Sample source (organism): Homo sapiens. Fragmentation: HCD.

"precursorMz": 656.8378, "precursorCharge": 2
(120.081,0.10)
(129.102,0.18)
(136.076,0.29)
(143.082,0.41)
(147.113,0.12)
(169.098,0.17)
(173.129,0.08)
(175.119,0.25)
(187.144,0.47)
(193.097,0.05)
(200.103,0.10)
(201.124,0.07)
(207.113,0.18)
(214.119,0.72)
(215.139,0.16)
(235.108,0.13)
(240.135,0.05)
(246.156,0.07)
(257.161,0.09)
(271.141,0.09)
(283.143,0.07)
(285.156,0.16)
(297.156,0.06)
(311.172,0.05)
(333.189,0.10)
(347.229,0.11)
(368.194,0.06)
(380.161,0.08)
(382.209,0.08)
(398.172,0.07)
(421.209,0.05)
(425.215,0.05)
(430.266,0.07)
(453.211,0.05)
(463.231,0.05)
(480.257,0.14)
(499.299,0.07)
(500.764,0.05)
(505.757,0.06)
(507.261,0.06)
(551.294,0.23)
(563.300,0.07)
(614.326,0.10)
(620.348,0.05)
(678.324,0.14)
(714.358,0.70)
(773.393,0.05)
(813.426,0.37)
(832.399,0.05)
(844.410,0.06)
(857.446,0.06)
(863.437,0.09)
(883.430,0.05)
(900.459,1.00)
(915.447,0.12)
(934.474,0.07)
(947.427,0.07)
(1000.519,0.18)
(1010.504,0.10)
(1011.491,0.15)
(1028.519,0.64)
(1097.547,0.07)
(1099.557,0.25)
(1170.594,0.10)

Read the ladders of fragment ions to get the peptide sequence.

The neutral mass calculated from the precursor m/z 656.8378 and charge 2+ is 1311.661 Da.

We read the y series from the C-terminus, starting from water plus a proton (19.018):
y1 175.119: +156.101 = R
y2 246.156: +71.037 = A
y3 333.189: +87.033 = S
y4 480.257: +147.068 = F
y5 551.294: +71.037 = A
y6 714.358: +163.064 = Y
y7 813.426: +99.068 = V
y8 900.459: +87.033 = S
y9 1028.519: +128.060 = Q
y10 1099.557: +71.038 = A
y11 1170.594: +71.037 = A
End of the y ladder to MH+: 142.07 = perhaps A + A

The b series is read from the N-terminus and starts from a proton (1.007):
b2 143.082: +142.075 = perhaps A + A
b3 214.119: +71.037 = A
b4 285.156: +71.037 = A

From these steps alone: [142.075]AAQSVYAFSAR.

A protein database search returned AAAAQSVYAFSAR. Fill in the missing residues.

AA accounts for the 142.075 gap (calc. 142.074).
Whole peptide: calculated 1311.657 Da, measured 1311.661.

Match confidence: secure, 99%
Fragment assignments:
* 120.081 = imm. F
* 136.076 = imm. Y
* 143.082 = b(2)
* 175.119 = y(1)
* 200.103 = int AQ
* 207.113 = int YA-CO
* 214.119 = b(3)
* 235.108 = int YA
* 246.156 = y(2)
* 257.161 = a(4)
* 271.141 = int AAQ
* 285.156 = b(4)
* 333.189 = y(3)
* 421.209 = int SVYA
* 463.231 = y(4)-NH3
* 480.257 = y(4)
* 505.757 = y(9)-H2O++
* 551.294 = y(5)
* 714.358 = y(6)
* 813.426 = y(7)
* 883.430 = y(8)-NH3
* 900.459 = y(8)
* 1010.504 = y(9)-H2O
* 1011.491 = y(9)-NH3
* 1028.519 = y(9)
* 1099.557 = y(10)
* 1170.594 = y(11)